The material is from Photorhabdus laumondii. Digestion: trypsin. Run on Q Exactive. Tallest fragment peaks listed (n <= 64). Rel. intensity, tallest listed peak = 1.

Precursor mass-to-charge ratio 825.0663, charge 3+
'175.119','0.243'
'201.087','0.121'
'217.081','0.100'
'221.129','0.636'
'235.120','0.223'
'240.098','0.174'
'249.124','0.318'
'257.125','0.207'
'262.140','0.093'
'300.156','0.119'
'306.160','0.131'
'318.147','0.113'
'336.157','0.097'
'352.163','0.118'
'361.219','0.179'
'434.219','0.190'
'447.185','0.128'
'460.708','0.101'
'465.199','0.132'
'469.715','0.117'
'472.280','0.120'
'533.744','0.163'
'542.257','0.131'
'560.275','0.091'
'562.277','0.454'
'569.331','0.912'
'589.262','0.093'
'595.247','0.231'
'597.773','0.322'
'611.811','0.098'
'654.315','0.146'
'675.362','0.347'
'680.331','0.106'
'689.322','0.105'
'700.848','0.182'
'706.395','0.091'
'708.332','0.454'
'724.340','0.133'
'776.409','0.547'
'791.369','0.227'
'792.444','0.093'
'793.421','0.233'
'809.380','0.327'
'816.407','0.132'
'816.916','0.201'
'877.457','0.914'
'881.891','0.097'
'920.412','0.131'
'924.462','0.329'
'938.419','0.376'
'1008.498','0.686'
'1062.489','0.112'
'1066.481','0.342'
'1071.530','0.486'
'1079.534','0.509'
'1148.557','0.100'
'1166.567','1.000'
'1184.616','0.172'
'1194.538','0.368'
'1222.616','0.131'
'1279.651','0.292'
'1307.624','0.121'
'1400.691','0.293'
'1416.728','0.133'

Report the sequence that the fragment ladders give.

The neutral mass calculated from the precursor m/z 825.0663 and charge 3+ is 2472.177 Da.

y ions, from the C-terminus, starting at water plus a proton (19.018):
y1 175.119: +156.101 = R
y2 306.160: +131.041 = M
y3 434.219: +128.059 = Q
y4 562.277: +128.058 = Q
y5 675.362: +113.085 = L/I
y6 776.409: +101.047 = T
y7 877.457: +101.048 = T
y8 1008.498: +131.041 = M
y9 1079.534: +71.036 = A
y10 1166.567: +87.033 = S
y11 1279.651: +113.084 = L/I
Final y -> MH+: 1193.53 = an unassigned stretch

b ions: N-terminus first, starting mass one proton (1.007):
b(n) 352.163: +351.156 = an unassigned stretch
b(n) 595.247: +243.084 = a gap that fits D + Q, or E + N, or G + W (order open)
b(n) 708.332: +113.085 = L/I
b(n) 809.380: +101.048 = T
b(n) 938.419: +129.039 = E
b(n) 1066.481: +128.062 = Q
b(n) 1194.538: +128.057 = Q
b(n) 1307.624: +113.086 = L/I

The steps fix [gap 351.156][gap 243.084]LTEQQLSAMTTLQQMR, where a mass stands for residues that they leave open. L = Leu or Ile.

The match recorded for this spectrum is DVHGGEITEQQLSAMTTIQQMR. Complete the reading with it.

DVH weighs 351.154, for the gap of 351.156.
GGE weighs 243.086, for the gap of 243.084.
The whole peptide comes to 2472.174 Da, against 2472.177 measured.

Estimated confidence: confident
Labelled peaks: 175.119 [y1], 257.125 [int QQ], 300.156 [int GEI], 306.160 [y2], 352.163 [b3], 434.219 [y3], 460.708 [b9-H2O 2+], 469.715 [b9 2+], 533.744 [b10 2+], 562.277 [y4], 589.262 [b11-NH3 2+], 595.247 [b6], 597.773 [b11 2+], 654.315 [b12 2+], 675.362 [y5], 680.331 [a7], 689.322 [b13-NH3 2+], 708.332 [b7], 724.340 [b14-H2O 2+], 776.409 [y6], 791.369 [b8-H2O], 809.380 [b8], 877.457 [y7], 920.412 [b9-H2O], 938.419 [b9], 1008.498 [y8], 1066.481 [b10], 1079.534 [y9], 1148.557 [y10-H2O], 1166.567 [y10], 1194.538 [b11], 1279.651 [y11], 1307.624 [b12]